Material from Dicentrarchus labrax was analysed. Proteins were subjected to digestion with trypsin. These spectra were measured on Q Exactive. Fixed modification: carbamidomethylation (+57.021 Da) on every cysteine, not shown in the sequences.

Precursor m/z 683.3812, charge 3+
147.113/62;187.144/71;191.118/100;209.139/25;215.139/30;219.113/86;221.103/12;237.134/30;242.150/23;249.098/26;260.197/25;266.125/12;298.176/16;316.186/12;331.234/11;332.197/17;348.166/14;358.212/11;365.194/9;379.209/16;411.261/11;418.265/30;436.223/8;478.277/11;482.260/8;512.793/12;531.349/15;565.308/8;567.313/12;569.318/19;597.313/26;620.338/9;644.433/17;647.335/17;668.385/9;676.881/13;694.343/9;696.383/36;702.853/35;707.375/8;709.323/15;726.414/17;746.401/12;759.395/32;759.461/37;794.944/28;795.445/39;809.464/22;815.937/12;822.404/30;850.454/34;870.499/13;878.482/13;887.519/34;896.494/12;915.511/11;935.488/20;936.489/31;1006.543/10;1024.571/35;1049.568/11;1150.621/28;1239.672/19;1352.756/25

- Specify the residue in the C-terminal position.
  Residue: lysine (K).

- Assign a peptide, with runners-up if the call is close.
  AFLQHVLSQHQDLLSAIK (confidence 0.99)

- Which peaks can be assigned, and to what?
  y1 (147.113), a2 (191.118), HV-CO internal (209.139), b2 (219.113), HV internal (237.134), LQ internal (242.150), y2 (260.197), QH internal (266.125), y3 (331.234), b3 (332.197), QHV internal (365.194), LQH internal (379.209), y4 (418.265), LQHV internal (478.277), y9++ (512.793), y5 (531.349), a5 (569.318), b5 (597.313), y11++ (620.338), y6 (644.433), a6 (668.385), y12++ (676.881), b12-NH3++ (694.343), b6 (696.383), b12++ (702.853), y13++ (726.414), b13++ (759.395), y7 (759.461), y14++ (794.944), y14++ iso1 (795.445), b7 (809.464), b14++ (815.937), b15-H2O++ (850.454), y8-NH3 (870.499), b8-H2O (878.482), y8 (887.519), b8 (896.494), y16++ (915.511), b9-H2O (1006.543), precursor++ (1024.571), y11 (1239.672), y12 (1352.756)
Likely also present: TLTLIDTGIGMTK [z=2] - b2 (215.139), b3 (316.186), y4 (436.223), y7 (707.375), y8 (822.404), y9 (935.488)